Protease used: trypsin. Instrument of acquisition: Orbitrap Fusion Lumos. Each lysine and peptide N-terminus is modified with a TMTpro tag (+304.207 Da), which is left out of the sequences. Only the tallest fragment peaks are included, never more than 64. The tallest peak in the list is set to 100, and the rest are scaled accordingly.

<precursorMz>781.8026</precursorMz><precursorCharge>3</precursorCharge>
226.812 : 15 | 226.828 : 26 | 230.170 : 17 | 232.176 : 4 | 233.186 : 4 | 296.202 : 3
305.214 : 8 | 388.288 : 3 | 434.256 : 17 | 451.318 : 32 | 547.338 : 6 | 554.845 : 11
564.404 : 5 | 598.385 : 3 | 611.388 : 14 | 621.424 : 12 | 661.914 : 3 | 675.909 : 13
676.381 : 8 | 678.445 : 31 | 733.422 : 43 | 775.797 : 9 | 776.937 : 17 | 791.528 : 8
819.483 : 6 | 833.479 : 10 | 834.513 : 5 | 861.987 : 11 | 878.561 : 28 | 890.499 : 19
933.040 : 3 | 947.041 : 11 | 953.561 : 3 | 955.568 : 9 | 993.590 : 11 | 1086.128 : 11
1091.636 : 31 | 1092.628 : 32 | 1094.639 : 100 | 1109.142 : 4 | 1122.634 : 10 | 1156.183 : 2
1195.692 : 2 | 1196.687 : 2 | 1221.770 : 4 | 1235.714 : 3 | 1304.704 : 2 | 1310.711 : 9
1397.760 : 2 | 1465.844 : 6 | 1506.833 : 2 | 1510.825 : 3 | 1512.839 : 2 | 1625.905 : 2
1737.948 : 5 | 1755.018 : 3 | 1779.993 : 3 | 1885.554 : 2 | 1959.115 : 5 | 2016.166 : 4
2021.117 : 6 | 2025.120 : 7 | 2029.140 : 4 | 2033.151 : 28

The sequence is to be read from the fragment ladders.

With m/z 781.8026 and charge 3+, the precursor has a neutral mass of 2342.386 Da.

Take water plus a proton (19.018) as the start and read the y series from the C-terminus:
y1 451.318: +432.300 = K(+304.21)
y2 564.404: +113.086 = L/I
y3 621.424: +57.020 = G
y4 678.445: +57.021 = G
y5 791.528: +113.083 = L/I
y6 878.561: +87.033 = S
y7 993.590: +115.029 = a mass that would fit D
y8 1122.634: +129.044 = E
y9 1235.714: +113.080 = L/I
End of the y ladder to MH+: 1107.68 = a gap of unknown composition

b series | from N-terminus | start H+ (1.007):
b1 434.256: +433.249 = E with the terminal +304.21
b2 547.338: +113.082 = L/I
b3 676.381: +129.043 = E
b5 1221.770: +545.389 = maybe K(+304.21) + L/I; order not shown
b7 1465.844: +244.074 = maybe D + E, or M(+15.99) + P; order not shown
b ion 1779.993: +314.149 = maybe Q + W; order not shown
Last b -> MH+ - H2O (whole peptide): 545.39 = maybe K(+304.21) + L/I; order not shown

Across the two ladders, b 676.381 to the complement of y 1235.714: 432.31 = K(+304.21)

Sequence with mass gaps: ELEKLE[115.029 Da]SLGGLK. Each L may be isoleucine.

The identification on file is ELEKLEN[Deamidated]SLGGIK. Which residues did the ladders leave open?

N[Deamidated] weighs 115.027, for the gap of 115.029.
The peptide's calculated mass is 2342.388 Da.

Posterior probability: 99%
Matched peaks: 451.32 y1+; 564.40 y2+; 621.42 y3+; 678.45 y4+; 791.53 y5+; 878.56 y6+; 993.59 y7+; 1122.63 y8+; 1235.71 y9+; 834.51 y10++; 955.57 y12++; 434.26 b1+; 547.34 b2+; 676.38 b3+; 554.85 b4++; 1221.77 b5+; 611.39 b5++; 675.91 b6++; 1465.84 b7+; 733.42 b7++; 776.94 b8++; 833.48 b9++; 861.99 b10++; 1779.99 b11+; 890.50 b11++; 947.04 b12++; 775.80 precursor-H2O+++; 305.21 intact tag